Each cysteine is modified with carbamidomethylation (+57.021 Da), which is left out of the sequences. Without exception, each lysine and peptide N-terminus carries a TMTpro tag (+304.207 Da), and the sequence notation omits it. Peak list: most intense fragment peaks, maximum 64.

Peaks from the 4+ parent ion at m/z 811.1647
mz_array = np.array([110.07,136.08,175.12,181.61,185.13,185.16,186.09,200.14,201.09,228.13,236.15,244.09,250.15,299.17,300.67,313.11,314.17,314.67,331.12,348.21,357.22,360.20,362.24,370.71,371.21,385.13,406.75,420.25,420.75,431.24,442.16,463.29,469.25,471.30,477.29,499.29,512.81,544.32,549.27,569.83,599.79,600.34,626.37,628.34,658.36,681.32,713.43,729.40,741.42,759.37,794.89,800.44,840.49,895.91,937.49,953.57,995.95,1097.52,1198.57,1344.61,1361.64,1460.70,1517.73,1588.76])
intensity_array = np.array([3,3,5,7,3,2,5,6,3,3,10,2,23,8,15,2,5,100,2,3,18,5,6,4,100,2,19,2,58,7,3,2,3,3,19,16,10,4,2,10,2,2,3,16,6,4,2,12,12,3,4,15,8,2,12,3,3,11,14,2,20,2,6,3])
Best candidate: GHELVLANIAESDAGVYTCHAANLAGQR - confident
Elemental formula: C132[13C]7H222N40[15N]2O45S | Precursor mass error: +0.8 ppm | Explained intensity: 87% | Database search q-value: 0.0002 | Protein: Inactive tyrosine-protein kinase 7 (PTK7, Q13308) | Protein positions: 373-400 | Neutral mass: 3240.630 Da | Order not fixed by the main ion series: A10-E11, S12-D13, G26-Q27
Assigned peaks:
y1 175.12
y3 360.20
y4 431.24
y5 544.32
y6 658.36
y7 729.40
y8 800.44
y9 937.49
y9(2+) 469.25
y10 1097.52
y10(2+) 549.27
y11 1198.57
y11(2+) 599.79
y12 1361.64
y12(2+) 681.32
y13 1460.70
y14 1517.73
y14(2+) 759.37
y15 1588.76
y15(2+) 794.89
y17(2+) 895.91
y19(2+) 995.95
b1 362.24
b2 499.29
b2(2+) 250.15
b3 628.34
b3(2+) 314.67
b4 741.42
b4(2+) 371.21
b5 840.49
b5(2+) 420.75
b6 953.57
b6(2+) 477.29
b7(2+) 512.81
b8(2+) 569.83
b9(2+) 626.37
y12-NH3 1344.61
a2 471.30
a3 600.34
a4 713.43
int LA 185.13
int AN 186.09
int NI-CO 200.14
int AE 201.09
int NI 228.13
int DAG 244.09
int LAN 299.17
int IAE 314.17
int SDAG 331.12
immonium H 110.07
immonium Y 136.08

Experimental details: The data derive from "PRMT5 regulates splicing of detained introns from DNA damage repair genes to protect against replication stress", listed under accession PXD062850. The sample originates from Homo sapiens. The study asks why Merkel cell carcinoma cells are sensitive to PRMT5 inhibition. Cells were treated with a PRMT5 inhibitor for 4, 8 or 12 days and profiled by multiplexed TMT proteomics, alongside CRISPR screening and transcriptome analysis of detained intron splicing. Sample details: material: Merkel cell carcinoma cells. Enzymatic digestion was performed using trypsin. Mass spectrometer Orbitrap Eclipse, fragmentation HCD.